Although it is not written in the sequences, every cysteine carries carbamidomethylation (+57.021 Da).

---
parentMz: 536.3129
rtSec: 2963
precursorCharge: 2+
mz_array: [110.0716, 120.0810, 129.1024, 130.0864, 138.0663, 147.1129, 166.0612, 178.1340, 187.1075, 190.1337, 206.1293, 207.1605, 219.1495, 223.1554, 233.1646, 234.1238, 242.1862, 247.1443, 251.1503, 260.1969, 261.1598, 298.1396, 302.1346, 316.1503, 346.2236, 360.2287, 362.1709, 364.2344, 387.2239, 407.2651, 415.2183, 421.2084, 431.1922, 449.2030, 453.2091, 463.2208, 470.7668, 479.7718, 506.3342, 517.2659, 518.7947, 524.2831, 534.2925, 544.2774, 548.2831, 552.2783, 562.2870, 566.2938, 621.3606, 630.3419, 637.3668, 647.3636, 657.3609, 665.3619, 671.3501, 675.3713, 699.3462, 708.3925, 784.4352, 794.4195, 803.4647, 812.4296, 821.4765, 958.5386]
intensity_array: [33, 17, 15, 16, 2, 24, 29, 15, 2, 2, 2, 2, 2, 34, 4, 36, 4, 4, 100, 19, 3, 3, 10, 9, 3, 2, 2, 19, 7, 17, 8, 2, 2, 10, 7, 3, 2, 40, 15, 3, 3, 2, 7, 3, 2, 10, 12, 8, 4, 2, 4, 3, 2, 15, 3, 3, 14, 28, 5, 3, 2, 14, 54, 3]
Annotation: 251.1503 [b2], 821.4765 [y7], 479.7718 [y8++], 223.1554 [a2], 110.0716 [imm(H)], 708.3925 [y6], 147.1129 [y1], 364.2344 [b3], 260.1969 [y2], 120.0810 [imm(F)], 407.2651 [y3], 130.0864 [y1-NH3], 665.3619 [b6], 129.1024 [y1-H2O], 506.3342 [y4], 812.4296 [b7], 302.1346 [SDV internal], 449.2030 [SDVF internal], 316.1503 [LSD internal], 415.2183 [LSDV internal], 566.2938 [b5], 453.2091 [HLSD internal], 784.4352 [a7], 247.1443 [VF internal], 637.3668 [a6], 242.1862 [y2-H2O], 621.3606 [y5], 233.1646 [FL-CO internal], 261.1598 [FL internal], 298.1396 [LSD-H2O internal], 346.2236 [b3-H2O], 958.5386 [y8], 794.4195 [b7-H2O], 362.1709 [DVF internal], 548.2831 [b5-H2O], 360.2287 [VFL internal], 803.4647 [y7-H2O], 470.7668 [y8-H2O++], 219.1495 [VF-CO internal]
Peptide call: LHLSDVFLK (0.99)
Modified residues: none | Molecular formula: C51H82N12O13 | Monoisotopic mass: 1070.6124 Da | Matched intensity: 77% | Cleavages seen: 8 of 8 | Protein: Complement component C6 (C6, P13671) | Residues: 332-340 | Organism: Homo sapiens | Observed mass: 1070.611 Da | Order not shown by the fragments: none

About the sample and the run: Species of origin: Homo sapiens. Fragment ions were generated by HCD.